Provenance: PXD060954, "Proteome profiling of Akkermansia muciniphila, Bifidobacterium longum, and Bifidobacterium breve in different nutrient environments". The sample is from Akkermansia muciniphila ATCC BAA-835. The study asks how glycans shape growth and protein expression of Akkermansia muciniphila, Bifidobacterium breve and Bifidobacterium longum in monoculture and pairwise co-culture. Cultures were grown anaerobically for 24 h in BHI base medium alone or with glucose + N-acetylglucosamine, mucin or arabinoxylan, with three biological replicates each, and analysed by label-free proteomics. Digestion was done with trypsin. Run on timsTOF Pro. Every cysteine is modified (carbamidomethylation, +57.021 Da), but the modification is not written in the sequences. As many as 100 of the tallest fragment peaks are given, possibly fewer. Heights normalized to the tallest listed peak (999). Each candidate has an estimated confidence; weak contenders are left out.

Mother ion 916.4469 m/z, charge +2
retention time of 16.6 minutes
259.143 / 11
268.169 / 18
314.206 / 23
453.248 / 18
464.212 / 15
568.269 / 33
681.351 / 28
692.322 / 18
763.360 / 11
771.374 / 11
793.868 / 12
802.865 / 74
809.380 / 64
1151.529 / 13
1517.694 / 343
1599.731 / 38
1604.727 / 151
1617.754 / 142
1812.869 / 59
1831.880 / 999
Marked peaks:
ion	m/z
y10	1151.53
y14	1617.75
y14^2+	809.38
b4	453.25
b5 +D	568.27
b6 +L	681.35
y14-H2O	1599.73
parent	1831.88
Call: TLHTDLSDSLCEATLR
Estimated confidence: 0.75
Also possible: TLHTDLSDGLCETTLR - 0.10
Measured neutral mass: 1830.879 Da
Probably mixed in: IISPGIDM(ox)PGAAVEMEGK, 2+, precursor 915.95. Ions: b3 314.21, y4 464.21, y6 692.32, y7 763.36, y15 1517.69, y16 1604.73